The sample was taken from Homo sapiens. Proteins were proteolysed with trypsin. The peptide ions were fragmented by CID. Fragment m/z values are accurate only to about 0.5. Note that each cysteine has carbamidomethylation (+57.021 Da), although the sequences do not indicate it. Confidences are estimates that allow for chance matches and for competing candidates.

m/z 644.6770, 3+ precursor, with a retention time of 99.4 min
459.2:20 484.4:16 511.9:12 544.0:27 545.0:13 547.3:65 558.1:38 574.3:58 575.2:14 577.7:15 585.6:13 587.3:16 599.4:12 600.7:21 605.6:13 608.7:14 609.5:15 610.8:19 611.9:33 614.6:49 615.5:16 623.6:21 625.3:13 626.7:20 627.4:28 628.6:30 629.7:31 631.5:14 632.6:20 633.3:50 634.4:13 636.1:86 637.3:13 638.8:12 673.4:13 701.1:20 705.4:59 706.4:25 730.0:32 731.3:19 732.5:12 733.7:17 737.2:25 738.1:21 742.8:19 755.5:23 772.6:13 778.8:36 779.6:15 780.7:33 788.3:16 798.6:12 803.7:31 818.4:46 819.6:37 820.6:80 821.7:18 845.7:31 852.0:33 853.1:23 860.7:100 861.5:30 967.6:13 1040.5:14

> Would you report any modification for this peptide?
Negative.

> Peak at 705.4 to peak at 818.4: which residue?
Observed 113.0, residue mass 113.1, matched to leucine or isoleucine (L/I).

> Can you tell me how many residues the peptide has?
16 residues long.

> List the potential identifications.
VLNFLKDHFLMDGQVR 0.99

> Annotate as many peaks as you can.
y4 = 459.2; y5 = 574.3; y6 = 705.4; y7 = 818.4; y10++ = 609.5; y11++ = 673.4; y12++ = 730.0; y13++ = 803.7; y14++ = 860.7; y15+++ = 611.9; b5 = 587.3; b8 = 967.6; b8++ = 484.4; b9++ = 558.1; b10++ = 614.6; p-H2O+++ = 638.8; y5 13C = 575.2; y6 13C = 706.4

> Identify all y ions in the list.
y4, y5, y6, y7, y10, y11, y12, y13, y14 and y15.

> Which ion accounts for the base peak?
m/z 860.7 is y14++: the last 14 residues (NFLKDHFLMDGQVR), charge 2+.

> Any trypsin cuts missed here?
It contains 1, located after K6.